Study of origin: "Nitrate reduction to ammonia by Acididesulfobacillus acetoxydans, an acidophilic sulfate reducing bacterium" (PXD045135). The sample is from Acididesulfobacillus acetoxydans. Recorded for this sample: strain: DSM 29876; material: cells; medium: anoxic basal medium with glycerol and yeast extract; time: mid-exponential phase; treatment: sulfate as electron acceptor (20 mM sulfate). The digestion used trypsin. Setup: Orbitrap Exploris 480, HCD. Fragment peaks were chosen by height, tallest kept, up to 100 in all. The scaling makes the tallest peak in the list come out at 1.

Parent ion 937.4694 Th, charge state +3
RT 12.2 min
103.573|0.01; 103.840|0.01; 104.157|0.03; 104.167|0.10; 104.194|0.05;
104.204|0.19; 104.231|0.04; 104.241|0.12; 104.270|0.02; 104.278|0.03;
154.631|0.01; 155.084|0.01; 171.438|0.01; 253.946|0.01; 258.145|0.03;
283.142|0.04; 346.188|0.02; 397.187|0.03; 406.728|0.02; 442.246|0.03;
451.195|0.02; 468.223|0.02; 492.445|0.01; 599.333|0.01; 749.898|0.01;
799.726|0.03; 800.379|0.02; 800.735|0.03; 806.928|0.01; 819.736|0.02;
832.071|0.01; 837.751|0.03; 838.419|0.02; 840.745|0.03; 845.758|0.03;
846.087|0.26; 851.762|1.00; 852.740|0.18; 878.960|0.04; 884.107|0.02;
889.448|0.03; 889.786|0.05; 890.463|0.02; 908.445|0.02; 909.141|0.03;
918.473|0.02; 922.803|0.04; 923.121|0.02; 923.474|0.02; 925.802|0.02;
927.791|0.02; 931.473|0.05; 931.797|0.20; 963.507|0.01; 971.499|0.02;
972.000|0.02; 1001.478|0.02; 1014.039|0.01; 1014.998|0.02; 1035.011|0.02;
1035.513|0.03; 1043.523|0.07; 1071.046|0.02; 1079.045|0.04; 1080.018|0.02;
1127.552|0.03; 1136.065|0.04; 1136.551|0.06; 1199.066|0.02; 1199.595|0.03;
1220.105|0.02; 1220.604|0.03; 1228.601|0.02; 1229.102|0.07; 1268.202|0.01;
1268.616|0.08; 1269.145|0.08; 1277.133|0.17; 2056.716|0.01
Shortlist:
* SGIPGQNAGSGQGSGGPGFTGRAPVNRGGGR (fairly high)
Modifications: none
Elemental formula: C114H184N44O40
Monoisotopic mass: 2809.3716 Da
Bond coverage: 15 of 30
Protein: Af2391 predicted (DEACI_1023, A0A8S0X3Y9)
Protein positions: 44-74
Organism: Acididesulfobacillus acetoxydans
Neutral mass: 2809.386 Da
Order not fixed by the main ion series: S1-G2, G5-Q6, G11-Q12, G13-S14, P17-F19, T20-R22, P24-R27, G28-R31
Assigned peaks:
346.188  y4
406.728  y8²⁺
442.246  y9²⁺
599.333  y12²⁺
749.898  y15²⁺
806.928  y17²⁺
878.960  y19²⁺
971.499  y21²⁺
1014.998  y22²⁺
1043.523  y23²⁺
1079.045  y24²⁺
1136.065  y25²⁺
1228.601  y27²⁺
1277.133  y28²⁺
851.762  y28³⁺
889.448  y29³⁺
258.145  b3
1035.011  y23-NH3²⁺
1127.552  y25-NH3²⁺
1220.105  y27-NH3²⁺
1268.616  y28-NH3²⁺
908.445  b11-H2O
931.473  prec-H2O³⁺
931.797  prec-NH3³⁺
283.142  internal-PGQ
397.187  internal-PGQN
468.223  internal-PGQNA
889.786  y29³⁺ M+1
972.000  y21²⁺ M+1
1035.513  y23-NH3²⁺ M+1
1220.604  y27-NH3²⁺ M+1